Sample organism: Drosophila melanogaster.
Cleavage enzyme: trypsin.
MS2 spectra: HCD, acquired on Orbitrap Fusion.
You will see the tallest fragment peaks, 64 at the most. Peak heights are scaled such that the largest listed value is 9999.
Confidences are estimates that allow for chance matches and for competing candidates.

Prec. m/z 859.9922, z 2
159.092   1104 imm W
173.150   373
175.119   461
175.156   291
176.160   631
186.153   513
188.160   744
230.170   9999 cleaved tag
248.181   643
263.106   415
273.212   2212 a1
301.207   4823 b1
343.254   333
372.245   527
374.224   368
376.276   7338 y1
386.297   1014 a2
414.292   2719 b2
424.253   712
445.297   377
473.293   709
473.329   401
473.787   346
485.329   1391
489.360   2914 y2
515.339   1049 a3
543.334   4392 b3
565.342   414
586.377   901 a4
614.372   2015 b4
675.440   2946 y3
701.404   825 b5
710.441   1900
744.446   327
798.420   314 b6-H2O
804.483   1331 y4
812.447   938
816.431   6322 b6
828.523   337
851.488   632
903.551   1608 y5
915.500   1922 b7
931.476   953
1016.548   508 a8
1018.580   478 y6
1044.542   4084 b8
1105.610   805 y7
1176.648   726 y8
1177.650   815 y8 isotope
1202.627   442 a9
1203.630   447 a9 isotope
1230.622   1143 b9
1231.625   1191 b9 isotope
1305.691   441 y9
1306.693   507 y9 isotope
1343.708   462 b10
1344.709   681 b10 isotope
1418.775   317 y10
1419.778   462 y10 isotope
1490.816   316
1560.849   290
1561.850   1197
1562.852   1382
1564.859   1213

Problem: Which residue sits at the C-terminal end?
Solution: K (lysine).

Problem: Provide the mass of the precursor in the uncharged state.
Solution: Mass (neutral) 1717.970 Da, computed as (m/z − 1.00728) × 2.

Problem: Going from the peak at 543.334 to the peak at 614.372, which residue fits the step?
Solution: Measured gap 71.038 versus residue mass 71.037: a match to alanine (A).

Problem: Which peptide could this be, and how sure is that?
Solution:
1. [+229.1629]-ALEASDVEWIK[+229.1629] | 0.99

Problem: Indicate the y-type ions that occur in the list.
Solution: y1, y2, y3, y4, y5, y6, y7, y8, y9 and y10.